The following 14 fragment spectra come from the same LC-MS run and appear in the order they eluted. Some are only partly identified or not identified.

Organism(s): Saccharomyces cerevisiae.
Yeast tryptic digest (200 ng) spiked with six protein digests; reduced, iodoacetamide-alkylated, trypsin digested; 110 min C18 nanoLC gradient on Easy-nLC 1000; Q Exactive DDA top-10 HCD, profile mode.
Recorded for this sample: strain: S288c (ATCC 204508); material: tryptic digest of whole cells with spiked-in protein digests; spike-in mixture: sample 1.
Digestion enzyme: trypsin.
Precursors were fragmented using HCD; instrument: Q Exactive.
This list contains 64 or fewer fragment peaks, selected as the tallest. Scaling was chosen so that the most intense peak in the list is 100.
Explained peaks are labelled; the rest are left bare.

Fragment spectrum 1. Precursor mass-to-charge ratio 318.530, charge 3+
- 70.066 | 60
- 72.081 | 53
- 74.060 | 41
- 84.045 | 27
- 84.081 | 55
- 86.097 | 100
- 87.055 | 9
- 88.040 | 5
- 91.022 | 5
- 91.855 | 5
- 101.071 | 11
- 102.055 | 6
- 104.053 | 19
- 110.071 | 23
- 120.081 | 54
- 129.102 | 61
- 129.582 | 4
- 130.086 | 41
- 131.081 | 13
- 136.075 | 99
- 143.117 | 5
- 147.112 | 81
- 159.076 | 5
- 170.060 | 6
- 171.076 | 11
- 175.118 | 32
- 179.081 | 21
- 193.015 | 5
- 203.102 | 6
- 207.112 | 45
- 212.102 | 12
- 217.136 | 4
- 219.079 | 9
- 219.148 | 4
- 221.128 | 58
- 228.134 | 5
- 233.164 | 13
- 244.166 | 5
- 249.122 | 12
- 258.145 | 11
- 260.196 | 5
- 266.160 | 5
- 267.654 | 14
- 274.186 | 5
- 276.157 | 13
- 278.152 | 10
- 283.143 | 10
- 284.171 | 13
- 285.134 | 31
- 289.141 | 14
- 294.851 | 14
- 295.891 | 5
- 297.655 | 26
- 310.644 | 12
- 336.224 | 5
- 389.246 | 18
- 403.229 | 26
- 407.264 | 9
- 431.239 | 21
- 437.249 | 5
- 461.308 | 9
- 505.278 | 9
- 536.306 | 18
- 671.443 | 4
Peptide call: no confident match

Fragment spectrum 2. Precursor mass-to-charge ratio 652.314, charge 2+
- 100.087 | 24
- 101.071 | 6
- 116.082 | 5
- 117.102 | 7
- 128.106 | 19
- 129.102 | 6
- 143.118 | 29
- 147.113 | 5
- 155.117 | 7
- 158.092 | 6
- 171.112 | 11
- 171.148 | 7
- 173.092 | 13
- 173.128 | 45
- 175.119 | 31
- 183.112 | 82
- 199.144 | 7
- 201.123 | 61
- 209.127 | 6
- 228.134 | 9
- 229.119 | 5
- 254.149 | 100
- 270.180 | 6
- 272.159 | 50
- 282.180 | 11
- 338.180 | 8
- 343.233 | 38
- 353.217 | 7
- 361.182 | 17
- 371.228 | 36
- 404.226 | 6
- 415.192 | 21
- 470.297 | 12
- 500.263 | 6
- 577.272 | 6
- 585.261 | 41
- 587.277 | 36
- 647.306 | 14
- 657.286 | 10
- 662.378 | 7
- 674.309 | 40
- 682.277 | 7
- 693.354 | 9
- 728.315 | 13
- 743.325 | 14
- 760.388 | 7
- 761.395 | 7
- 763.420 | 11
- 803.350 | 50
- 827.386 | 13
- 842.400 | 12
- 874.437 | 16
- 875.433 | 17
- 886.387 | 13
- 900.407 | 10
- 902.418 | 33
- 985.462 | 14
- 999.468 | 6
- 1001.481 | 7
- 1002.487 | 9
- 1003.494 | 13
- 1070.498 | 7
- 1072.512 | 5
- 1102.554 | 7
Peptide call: no reliable match

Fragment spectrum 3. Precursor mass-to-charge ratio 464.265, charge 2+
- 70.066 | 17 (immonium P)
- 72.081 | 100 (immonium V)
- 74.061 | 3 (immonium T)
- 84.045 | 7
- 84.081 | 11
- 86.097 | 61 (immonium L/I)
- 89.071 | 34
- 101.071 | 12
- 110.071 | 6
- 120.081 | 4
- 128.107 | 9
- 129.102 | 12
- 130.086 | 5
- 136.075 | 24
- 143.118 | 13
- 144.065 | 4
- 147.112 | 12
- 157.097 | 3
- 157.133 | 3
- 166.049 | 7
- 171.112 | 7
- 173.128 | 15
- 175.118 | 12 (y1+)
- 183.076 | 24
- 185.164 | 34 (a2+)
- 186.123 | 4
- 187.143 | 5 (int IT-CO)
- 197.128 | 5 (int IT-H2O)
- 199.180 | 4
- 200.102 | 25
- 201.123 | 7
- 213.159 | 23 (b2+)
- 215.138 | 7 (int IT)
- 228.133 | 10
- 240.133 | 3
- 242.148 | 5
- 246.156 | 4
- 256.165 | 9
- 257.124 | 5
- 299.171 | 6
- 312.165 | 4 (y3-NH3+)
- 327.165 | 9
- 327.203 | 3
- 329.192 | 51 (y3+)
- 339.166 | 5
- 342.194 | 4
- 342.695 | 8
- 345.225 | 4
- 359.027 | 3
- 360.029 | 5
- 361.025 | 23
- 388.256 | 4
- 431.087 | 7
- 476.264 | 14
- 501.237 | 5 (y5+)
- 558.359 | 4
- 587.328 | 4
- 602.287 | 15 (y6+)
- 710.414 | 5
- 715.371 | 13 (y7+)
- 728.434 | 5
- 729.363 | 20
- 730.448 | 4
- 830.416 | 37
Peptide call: VLITGDPGR (prob. 80%)

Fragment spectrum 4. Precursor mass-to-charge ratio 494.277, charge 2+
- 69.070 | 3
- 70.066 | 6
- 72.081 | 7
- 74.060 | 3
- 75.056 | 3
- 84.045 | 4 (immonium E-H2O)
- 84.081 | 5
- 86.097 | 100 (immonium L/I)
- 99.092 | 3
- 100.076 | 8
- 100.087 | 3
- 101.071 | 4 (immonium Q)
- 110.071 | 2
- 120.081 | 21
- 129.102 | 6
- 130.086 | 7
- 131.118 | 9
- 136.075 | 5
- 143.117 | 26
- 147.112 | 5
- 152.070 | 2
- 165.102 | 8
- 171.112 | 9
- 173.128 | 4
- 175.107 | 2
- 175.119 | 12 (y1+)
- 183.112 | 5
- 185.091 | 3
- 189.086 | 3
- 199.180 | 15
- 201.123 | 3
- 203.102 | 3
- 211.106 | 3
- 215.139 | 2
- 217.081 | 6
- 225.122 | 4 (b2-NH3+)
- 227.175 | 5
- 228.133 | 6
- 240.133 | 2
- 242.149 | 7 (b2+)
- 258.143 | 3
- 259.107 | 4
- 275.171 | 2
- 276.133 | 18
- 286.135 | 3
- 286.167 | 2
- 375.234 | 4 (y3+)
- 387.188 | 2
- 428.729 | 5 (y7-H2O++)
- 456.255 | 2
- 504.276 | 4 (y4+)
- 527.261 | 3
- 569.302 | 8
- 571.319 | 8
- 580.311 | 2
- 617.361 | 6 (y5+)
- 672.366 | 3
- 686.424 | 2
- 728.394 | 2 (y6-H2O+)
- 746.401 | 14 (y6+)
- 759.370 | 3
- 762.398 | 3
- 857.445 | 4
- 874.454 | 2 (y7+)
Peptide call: IQEIESIR (prob. 99%)

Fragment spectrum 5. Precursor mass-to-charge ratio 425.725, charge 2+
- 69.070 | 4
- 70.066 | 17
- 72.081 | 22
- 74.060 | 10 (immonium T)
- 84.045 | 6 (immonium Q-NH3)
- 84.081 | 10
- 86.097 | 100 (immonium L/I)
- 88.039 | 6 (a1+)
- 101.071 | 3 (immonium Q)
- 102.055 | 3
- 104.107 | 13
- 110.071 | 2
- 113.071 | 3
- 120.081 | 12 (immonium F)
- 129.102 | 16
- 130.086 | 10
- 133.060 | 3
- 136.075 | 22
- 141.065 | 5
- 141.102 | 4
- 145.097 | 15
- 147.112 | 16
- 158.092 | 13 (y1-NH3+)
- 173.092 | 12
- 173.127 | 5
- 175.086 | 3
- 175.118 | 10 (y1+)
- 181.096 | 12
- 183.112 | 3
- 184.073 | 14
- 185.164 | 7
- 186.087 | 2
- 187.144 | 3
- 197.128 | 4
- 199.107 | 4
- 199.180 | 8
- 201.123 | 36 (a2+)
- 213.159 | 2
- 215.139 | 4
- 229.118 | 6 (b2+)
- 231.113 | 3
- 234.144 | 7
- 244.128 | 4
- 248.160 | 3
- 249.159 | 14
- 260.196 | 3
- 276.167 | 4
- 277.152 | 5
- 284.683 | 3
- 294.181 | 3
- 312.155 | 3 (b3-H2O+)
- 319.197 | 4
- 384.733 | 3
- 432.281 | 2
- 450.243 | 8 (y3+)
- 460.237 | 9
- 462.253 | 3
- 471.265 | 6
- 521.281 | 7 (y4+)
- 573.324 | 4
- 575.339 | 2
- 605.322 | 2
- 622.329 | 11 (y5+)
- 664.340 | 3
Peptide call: DLTAFQR (prob. 90%)

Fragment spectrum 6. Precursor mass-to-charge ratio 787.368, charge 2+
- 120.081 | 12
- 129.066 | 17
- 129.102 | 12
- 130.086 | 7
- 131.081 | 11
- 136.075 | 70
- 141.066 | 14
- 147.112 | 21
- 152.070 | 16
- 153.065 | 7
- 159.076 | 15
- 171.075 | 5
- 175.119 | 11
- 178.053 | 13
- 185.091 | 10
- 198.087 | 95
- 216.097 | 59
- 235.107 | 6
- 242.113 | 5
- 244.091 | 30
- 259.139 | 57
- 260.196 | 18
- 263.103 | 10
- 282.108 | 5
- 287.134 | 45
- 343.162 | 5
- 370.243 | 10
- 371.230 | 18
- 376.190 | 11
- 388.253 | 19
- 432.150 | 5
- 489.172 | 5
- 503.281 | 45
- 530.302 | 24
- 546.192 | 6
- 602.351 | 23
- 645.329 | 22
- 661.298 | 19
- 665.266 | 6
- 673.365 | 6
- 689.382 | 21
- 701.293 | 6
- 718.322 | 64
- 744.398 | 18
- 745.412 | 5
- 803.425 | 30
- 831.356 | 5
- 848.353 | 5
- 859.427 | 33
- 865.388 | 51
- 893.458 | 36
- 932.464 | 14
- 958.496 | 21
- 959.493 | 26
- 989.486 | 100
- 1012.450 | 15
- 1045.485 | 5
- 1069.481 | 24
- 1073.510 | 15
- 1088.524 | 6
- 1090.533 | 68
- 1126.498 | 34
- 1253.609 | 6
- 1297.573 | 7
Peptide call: no reliable match

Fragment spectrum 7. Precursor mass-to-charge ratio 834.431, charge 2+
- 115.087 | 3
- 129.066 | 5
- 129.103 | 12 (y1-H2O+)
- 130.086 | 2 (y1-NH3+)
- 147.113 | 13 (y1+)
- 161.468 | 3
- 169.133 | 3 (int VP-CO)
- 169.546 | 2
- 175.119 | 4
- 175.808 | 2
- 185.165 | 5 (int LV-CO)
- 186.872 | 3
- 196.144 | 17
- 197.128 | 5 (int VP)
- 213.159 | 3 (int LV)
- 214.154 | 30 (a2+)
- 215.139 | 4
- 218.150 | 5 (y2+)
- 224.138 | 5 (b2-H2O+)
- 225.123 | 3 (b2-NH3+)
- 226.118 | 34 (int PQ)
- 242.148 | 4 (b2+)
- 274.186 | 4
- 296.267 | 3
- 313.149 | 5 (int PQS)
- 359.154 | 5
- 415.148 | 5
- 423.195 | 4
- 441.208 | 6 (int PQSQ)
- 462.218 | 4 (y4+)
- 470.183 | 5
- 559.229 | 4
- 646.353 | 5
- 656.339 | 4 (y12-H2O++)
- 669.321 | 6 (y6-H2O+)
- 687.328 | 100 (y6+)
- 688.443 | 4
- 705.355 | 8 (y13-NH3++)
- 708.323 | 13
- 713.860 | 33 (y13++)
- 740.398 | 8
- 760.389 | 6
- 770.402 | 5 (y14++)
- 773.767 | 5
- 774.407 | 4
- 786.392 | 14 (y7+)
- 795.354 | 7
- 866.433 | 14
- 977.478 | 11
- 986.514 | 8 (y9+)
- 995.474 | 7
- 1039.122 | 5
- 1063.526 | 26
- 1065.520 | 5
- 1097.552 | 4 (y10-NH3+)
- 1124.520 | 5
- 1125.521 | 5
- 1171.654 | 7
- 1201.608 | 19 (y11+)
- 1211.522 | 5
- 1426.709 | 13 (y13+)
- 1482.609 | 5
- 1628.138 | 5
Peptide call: QIPQSQSLVPQEDAK (prob. 99%)

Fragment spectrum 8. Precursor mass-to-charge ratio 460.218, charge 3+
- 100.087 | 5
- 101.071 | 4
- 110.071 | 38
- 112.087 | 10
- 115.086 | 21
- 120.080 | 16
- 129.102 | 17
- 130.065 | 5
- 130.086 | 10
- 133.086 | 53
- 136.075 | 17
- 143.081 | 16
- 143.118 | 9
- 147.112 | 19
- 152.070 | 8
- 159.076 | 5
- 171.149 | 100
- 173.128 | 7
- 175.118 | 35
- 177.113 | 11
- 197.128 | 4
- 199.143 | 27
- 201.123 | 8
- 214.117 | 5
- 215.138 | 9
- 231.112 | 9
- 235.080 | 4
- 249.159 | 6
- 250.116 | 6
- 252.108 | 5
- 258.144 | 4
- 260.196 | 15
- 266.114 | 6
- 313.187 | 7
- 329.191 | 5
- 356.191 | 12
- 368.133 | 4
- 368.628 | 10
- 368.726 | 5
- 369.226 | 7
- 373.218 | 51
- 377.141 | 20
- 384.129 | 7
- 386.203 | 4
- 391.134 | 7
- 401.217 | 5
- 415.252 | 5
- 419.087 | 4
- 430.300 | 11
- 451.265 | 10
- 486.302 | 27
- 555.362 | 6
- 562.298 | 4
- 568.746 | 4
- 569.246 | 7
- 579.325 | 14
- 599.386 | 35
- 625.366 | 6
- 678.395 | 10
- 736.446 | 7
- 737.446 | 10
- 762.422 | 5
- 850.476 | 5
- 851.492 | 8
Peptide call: not identified

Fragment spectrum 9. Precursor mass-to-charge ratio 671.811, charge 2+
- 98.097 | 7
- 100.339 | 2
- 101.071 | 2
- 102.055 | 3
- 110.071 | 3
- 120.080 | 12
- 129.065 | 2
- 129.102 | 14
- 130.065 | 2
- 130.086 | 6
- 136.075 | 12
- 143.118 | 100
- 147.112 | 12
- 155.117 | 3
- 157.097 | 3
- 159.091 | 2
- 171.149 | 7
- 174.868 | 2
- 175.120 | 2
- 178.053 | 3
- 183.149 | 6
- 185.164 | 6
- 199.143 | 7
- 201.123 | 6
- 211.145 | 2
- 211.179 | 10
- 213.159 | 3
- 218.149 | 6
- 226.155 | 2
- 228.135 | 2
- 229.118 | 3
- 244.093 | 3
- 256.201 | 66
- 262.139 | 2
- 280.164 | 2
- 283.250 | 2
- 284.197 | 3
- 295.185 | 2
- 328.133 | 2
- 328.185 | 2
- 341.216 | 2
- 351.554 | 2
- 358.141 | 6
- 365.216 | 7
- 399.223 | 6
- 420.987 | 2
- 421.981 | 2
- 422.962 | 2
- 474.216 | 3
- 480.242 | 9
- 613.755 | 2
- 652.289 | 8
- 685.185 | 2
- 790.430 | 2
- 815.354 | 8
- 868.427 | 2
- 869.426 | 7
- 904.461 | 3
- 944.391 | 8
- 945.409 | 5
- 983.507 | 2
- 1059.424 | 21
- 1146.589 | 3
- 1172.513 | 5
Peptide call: unknown

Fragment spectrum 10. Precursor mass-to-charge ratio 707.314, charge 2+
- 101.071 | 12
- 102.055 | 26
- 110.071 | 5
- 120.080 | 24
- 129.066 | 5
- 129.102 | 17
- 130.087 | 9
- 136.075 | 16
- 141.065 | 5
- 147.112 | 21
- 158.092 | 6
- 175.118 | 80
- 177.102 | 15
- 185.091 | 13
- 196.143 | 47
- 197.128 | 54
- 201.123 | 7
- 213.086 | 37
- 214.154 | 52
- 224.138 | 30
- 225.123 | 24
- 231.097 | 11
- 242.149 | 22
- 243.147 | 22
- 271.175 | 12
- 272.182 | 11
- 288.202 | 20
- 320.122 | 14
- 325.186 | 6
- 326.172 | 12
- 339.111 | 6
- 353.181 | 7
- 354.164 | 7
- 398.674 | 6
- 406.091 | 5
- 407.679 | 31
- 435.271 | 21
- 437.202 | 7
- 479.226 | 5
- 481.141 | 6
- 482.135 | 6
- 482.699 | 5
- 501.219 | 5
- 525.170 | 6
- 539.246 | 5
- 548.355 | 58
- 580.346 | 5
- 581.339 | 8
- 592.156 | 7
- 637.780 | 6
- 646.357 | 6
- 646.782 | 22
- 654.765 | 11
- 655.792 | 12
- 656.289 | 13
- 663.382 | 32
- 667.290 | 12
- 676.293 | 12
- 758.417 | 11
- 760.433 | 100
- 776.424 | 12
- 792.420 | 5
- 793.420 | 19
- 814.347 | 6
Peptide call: no peptide assigned

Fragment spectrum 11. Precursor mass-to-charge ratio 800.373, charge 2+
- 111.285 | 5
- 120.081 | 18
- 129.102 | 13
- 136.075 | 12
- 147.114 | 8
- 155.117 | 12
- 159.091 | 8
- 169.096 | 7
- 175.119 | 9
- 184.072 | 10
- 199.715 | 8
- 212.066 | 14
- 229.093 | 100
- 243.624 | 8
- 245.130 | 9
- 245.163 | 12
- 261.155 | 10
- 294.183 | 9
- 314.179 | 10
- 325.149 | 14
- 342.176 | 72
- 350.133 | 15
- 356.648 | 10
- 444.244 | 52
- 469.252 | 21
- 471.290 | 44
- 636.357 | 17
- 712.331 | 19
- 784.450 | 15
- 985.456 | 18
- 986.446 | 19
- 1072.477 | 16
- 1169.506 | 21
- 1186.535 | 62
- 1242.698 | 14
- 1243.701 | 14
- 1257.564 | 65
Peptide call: not identified

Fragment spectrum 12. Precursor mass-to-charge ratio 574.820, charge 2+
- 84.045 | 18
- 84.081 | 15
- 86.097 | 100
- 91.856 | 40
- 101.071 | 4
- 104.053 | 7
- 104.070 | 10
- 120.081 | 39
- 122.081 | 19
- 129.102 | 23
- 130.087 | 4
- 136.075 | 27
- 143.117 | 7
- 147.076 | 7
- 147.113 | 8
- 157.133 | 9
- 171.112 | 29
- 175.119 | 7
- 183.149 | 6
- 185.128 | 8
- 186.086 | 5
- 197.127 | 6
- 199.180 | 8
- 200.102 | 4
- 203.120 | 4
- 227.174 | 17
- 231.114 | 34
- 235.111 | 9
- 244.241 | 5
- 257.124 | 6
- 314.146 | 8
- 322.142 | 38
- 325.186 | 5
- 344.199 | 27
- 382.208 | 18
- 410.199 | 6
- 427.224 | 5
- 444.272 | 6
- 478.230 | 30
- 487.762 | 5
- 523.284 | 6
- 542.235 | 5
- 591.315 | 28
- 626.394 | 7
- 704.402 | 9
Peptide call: no reliable match

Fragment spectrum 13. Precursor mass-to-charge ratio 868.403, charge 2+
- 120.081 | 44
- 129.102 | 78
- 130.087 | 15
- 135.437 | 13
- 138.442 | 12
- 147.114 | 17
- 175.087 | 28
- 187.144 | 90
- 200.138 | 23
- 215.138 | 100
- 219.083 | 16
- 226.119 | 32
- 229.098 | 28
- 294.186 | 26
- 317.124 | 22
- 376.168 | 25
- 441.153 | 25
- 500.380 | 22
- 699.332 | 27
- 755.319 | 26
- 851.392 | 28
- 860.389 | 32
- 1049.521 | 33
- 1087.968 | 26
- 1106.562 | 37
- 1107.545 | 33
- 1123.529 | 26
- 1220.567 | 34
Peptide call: no reliable match

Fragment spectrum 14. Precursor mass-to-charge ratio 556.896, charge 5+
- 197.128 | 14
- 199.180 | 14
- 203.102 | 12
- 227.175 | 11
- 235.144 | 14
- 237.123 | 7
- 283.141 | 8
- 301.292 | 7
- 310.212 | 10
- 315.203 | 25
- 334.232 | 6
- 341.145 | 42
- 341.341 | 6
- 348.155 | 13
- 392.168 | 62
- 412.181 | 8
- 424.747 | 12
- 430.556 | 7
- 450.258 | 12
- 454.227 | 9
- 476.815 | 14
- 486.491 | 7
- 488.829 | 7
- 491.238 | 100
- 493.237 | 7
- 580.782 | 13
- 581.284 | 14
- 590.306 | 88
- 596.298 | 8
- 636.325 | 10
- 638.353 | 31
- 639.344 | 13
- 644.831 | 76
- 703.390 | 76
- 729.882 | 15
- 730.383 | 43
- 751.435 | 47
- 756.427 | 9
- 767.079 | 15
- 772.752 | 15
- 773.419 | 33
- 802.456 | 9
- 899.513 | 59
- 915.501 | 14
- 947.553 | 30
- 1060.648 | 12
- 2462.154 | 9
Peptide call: none found